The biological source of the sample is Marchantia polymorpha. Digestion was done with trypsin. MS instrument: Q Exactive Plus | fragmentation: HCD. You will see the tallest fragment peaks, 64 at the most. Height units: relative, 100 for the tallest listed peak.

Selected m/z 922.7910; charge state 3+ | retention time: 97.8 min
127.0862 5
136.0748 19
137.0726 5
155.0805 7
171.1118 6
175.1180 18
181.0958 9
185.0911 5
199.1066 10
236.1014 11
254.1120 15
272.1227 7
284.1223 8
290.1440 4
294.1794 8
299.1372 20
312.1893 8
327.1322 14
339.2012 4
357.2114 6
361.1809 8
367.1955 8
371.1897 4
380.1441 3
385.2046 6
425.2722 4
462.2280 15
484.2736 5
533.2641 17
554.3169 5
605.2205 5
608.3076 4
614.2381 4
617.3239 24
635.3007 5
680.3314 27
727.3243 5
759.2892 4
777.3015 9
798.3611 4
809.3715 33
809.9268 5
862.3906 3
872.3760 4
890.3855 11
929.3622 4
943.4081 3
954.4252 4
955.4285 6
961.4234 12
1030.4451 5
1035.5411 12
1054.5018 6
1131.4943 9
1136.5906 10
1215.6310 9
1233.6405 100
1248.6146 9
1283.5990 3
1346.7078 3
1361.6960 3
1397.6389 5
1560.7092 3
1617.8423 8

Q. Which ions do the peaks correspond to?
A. 175.12: y1 +R; 290.14: y2 +D; 361.18: y3 +A; 181.10: y3(2+); 462.23: y4 +T; 533.26: y5 +A; 680.33: y6 +F; 809.37: y7 +E; 1035.54: y9 +IL; 1136.59: y10 +T; 1233.64: y11 +P; 617.32: y11(2+); 1617.84: y15; 327.13: b2 +YY; 605.22: b4 +YD; 777.30: b6 +TA; 890.39: b7 +L; 961.42: b8 +A; 1215.63: y11-18; 759.29: b6-18; 872.38: b7-18; 943.41: b8-18; 1030.45: b9-18; 1131.49: b10-18; 299.14: a2; 862.39: a7; 171.11: internal TP-28; 185.09: internal PS; 199.11: internal TP; 254.11: internal PSS-18; 272.12: internal PSS; 294.18: internal LPT-18; 312.19: internal LPT; 357.21: internal TALA; 380.14: internal YDT; 385.20: internal PSSL; 425.27: internal LPTI; 554.32: internal PTILE; 136.07: immonium Y

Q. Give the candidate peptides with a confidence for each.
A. YYYDTALASTPSSLPTILEFATADR 99%

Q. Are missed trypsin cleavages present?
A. None.

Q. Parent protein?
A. Amidohydrolase-related domain-containing protein (Mp_7g01790, A0AAF6BV55), residues 263 to 287.

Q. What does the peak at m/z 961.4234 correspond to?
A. The m/z 961.4234 peak is b8, meaning the first 8 residues (YYYDTALA), charge 1+.